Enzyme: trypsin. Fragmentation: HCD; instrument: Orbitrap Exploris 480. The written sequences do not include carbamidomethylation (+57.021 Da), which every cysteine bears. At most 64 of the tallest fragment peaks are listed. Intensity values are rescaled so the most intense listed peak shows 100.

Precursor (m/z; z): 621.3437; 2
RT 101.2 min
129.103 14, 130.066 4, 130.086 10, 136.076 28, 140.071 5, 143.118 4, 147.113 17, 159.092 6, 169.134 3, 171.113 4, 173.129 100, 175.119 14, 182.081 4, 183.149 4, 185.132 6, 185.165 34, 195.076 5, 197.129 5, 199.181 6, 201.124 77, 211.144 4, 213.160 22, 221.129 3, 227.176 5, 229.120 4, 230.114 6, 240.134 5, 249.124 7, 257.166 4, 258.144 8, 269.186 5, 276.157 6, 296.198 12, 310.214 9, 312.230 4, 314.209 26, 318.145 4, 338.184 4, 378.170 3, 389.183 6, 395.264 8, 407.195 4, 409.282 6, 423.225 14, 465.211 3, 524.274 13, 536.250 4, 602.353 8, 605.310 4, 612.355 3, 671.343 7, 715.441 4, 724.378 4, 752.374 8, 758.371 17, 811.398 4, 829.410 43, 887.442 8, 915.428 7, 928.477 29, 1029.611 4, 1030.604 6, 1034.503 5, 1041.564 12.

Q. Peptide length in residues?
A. 11 residues.

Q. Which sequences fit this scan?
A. {"SLLVASFTFEK": 0.99}

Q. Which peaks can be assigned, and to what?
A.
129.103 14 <y1-H2O+>, 130.066 4 <unknown>, 130.086 10 <y1-NH3+>, 136.076 28 <unknown>, 140.071 5 <unknown>, 143.118 4 <internal-VA-CO>, 147.113 17 <y1+>, 159.092 6 <unknown>, 169.134 3 <unknown>, 171.113 4 <internal-VA>, 173.129 100 <a2+>, 175.119 14 <unknown>, 182.081 4 <unknown>, 183.149 4 <unknown>, 185.132 6 <unknown>, 185.165 34 <internal-LV-CO>, 195.076 5 <unknown>, 197.129 5 <unknown>, 199.181 6 <internal-LL-CO>, 201.124 77 <b2+>, 211.144 4 <unknown>, 213.160 22 <internal-LV>, 221.129 3 <internal-FT-CO>, 227.176 5 <internal-LL>, 229.120 4 <unknown>, 230.114 6 <unknown>, 240.134 5 <unknown>, 249.124 7 <internal-FT>, 257.166 4 <unknown>, 258.144 8 <y2-H2O+>, 269.186 5 <unknown>, 276.157 6 <y2+>, 296.198 12 <b3-H2O+>, 310.214 9 <unknown>, 312.230 4 <unknown>, 314.209 26 <b3+>, 318.145 4 <unknown>, 338.184 4 <unknown>, 378.170 3 <internal-TFE>, 389.183 6 <unknown>, 395.264 8 <b4-H2O+>, 407.195 4 <internal-ASFT>, 409.282 6 <unknown>, 423.225 14 <y3+>, 465.211 3 <unknown>, 524.274 13 <y4+>, 536.250 4 <unknown>, 602.353 8 <unknown>, 605.310 4 <unknown>, 612.355 3 <unknown>, 671.343 7 <y5+>, 715.441 4 <unknown>, 724.378 4 <unknown>, 752.374 8 <unknown>, 758.371 17 <y6+>, 811.398 4 <y7-H2O+>, 829.410 43 <y7+>, 887.442 8 <unknown>, 915.428 7 <unknown>, 928.477 29 <y8+>, 1029.611 4 <unknown>, 1030.604 6 <unknown>, 1034.503 5 <unknown>, 1041.564 12 <y9+>.